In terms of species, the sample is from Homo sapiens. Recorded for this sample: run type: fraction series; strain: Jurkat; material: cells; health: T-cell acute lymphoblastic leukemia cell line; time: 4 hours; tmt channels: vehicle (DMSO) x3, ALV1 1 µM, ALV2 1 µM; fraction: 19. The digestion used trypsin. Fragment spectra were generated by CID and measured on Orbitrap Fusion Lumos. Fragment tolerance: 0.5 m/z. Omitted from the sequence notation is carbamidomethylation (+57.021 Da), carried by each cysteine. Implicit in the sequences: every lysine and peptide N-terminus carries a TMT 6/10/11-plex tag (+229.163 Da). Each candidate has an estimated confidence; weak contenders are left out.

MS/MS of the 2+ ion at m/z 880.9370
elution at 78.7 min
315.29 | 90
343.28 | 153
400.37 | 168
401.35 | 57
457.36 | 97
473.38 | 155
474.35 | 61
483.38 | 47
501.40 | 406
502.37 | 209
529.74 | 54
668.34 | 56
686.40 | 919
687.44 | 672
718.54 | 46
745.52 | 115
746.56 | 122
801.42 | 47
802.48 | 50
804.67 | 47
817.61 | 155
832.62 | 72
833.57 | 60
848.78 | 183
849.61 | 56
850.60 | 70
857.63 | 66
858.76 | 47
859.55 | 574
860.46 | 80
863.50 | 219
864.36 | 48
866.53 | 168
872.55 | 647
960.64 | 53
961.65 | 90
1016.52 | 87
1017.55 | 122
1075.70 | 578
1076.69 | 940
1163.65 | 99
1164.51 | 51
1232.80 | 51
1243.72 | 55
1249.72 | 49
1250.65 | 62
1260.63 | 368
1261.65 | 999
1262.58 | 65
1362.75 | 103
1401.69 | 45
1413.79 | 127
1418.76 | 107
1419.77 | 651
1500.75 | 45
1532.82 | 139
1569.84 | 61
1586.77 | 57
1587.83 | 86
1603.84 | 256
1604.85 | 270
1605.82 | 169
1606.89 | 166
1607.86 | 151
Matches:
- LGTPFSQDSSYSSR (confident)
Chemical formula: C73[13C]4H118N19[15N]O27; Precursor error: +0.8 ppm; Intensity explained: 32%; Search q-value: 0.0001; Protein: Histone-lysine N-methyltransferase SETD1B (SETD1B, Q9UPS6); Location: 279-292; Neutral mass: 1759.859 Da; Order taken from the database: Y11-S13
Fragment annotation: 315.29 = a(1), 343.28 = b(1), 400.37 = b(2), 473.38 = a(3), 483.38 = b(3)-H2O, 501.40 = b(3), 668.34 = y(6)-H2O, 686.40 = y(6), 745.52 = b(5), 801.42 = y(7), 804.67 = a(6), 832.62 = b(6), 960.64 = b(7), 1016.52 = y(9), 1075.70 = b(8), 1163.65 = y(10), 1164.51 = y(10) M+1, 1232.80 = b(10)-NH3, 1243.72 = y(11)-NH3, 1249.72 = b(10), 1260.63 = y(11), 1401.69 = y(13)-NH3, 1418.76 = y(13), 1569.84 = b(13)-NH3, 1586.77 = b(13)